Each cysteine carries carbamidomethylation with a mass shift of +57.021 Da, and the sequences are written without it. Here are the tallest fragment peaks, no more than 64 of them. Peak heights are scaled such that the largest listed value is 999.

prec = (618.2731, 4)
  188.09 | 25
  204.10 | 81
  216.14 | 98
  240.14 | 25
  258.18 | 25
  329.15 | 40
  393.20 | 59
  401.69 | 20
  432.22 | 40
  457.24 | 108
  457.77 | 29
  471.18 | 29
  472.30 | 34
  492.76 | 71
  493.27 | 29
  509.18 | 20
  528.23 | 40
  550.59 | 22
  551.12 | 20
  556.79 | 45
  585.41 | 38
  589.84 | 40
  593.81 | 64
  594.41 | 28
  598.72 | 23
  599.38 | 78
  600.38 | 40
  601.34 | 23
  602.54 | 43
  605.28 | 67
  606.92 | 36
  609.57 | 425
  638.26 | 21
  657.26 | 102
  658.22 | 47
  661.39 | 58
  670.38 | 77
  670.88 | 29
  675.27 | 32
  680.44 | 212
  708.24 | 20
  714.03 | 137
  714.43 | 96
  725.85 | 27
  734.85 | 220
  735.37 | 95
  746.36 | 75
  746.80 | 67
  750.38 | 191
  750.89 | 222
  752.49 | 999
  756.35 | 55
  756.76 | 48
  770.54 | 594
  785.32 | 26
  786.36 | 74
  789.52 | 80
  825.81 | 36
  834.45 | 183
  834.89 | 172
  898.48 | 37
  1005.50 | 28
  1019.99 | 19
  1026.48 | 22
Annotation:
204.10,y(2) +GK
670.38,y(11)++
734.85,y(12)++ +E
770.54,y(13)++ +A
834.45,y(14)++ +Q
898.48,y(15)++ +Q
680.44,y(18)+++ +GGE
714.03,y(19)+++ +T
752.49,y(20)+++ +D
216.14,b(2) +NT
432.22,b(4) +DT
675.27,b(7) +GGE
471.18,b(5)-H2O
528.23,b(6)-H2O
657.26,b(7)-H2O
785.32,b(8)-H2O
188.09,a(2)
Candidate: NTDTGGEQQAEYEEVKDEKDGK (confidence 99%)
Calculated monoisotopic mass: 2469.0779 Da
Intensity explained: 50%
Bond coverage: 9 of 21
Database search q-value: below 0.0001
From protein: Uncharacterized protein (AB1Y20_008912, A0AB34K312)
Taxon: Prymnesium parvum

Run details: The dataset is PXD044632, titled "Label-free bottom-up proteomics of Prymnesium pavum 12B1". The sample material stems from Prymnesium parvum. Conditions of this sample: strain: 12B1; material: lyophilized cell pellet; extract: tryptic peptides (urea/SDS lysate). Cleaved with trypsin. MS instrument: Orbitrap Fusion | fragmentation: CID. Fragment tolerance: 0.5 m/z.